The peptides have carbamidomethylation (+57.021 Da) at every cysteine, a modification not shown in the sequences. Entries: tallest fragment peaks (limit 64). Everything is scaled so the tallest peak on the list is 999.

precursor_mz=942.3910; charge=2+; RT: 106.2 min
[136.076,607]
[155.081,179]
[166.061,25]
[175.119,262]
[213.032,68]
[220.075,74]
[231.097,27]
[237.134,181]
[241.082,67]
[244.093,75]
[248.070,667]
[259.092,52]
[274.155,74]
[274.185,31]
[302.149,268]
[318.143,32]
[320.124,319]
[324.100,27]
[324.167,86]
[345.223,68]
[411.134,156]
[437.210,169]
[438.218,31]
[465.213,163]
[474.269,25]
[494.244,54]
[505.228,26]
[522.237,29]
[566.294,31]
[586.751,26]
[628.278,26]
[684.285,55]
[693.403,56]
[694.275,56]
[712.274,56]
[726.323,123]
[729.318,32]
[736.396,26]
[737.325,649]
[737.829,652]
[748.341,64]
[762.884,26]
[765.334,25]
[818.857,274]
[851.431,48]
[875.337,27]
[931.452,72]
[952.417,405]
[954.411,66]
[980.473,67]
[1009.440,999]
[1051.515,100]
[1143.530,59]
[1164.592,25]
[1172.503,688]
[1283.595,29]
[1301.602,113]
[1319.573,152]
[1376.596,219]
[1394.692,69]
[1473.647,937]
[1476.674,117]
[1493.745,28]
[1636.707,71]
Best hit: SCYPGFYGPECEYVR, probability 99%
Molecular formula: C84H114N20O26S2; Calculated mass: 1882.7655 Da; Mass error: +1.1 ppm; Cleavages seen: 11 of 14; Source protein: P-selectin (SELP, P16109); Residues whose order the peaks leave open: S1-C2, P9-E10, E12-Y13
Peak identities:
1009.44	y8
1473.65	y12
1172.50	y9
248.07	b2
737.83	y12++ isotope
737.33	y12++
136.08	immonium Y
952.42	y7
818.86	y13++
302.15	PGF internal
175.12	y1
1376.60	y11
155.08	PG internal
465.21	YPGF internal
411.13	b3
1319.57	y10
726.32	y5
220.08	a2
1636.71	y13
712.27	b6
684.29	a6
318.14	YPG internal
566.29	y4
274.19	y2
522.24	PGFYG internal
875.34	b7
324.10	CY internal
586.75	y9++
505.23	y8++

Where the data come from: Sample species: Homo sapiens. Experimental condition: material: peripheral blood mononuclear cell nuclear extract; treatment: none (nuclear proteome); extract: nuclear extract, FASP digest; method: label-free, SAX fractionation; fraction: SAX pH 3. These are HCD spectra.